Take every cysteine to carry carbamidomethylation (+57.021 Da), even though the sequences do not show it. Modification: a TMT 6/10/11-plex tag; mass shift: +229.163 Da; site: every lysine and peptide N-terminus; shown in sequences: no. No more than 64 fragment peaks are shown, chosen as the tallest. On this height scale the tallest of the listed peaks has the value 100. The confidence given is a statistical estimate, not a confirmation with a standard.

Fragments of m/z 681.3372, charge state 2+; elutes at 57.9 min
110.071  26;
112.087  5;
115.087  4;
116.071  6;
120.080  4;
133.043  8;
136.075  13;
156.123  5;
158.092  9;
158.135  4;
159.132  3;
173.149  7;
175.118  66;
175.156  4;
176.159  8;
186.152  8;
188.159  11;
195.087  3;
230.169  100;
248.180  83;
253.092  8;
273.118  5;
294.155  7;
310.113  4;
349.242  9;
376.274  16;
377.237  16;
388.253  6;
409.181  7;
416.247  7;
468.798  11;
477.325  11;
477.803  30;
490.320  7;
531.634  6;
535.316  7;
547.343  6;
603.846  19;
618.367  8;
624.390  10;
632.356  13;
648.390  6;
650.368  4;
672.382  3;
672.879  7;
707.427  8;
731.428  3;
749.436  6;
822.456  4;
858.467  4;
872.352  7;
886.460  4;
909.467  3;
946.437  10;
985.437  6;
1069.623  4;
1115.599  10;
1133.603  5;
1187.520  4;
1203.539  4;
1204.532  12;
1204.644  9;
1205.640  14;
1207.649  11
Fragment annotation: 175.118 y1 +R, 872.352 y7, 985.437 y8 +L, 377.237 b1 +F, 490.320 b2 +L, 547.343 b3 +G, 648.390 b4 +T, 749.436 b5 +T, 909.467 b6 +C, 158.092 y1-17, 273.118 y2-17, 731.428 b5-18, 349.242 a1, 112.087 immonium R-17, 120.080 immonium F, 133.043 immonium C(cam), 136.075 immonium Y, 230.169 whole tag
Best hit: FLGTTCYDR
Probability correct: 99%
Formula: C57[13C]4H93N14[15N]O18S
Explained intensity: 38%
Backbone bonds with an ion: 7 of 8
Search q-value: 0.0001
From protein: U4/U6 small nuclear ribonucleoprotein Prp4 (Prpf4, Q9DAW6)
Location: 336-344
Species: Mus musculus
Neutral mass: 1360.660 Da
Stretches of unproven order: Y7-D8

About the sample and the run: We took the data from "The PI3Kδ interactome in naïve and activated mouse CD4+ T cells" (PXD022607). Sample: Mus musculus. Sample details: material: CD4+ T cell blasts; extract: streptavidin affinity purification; mixed: p110δ-AviTag vs control pull-down, unstimulated vs TCR-stimulated. Digestion was done with trypsin. How were the spectra acquired? On Q Exactive Plus, using HCD.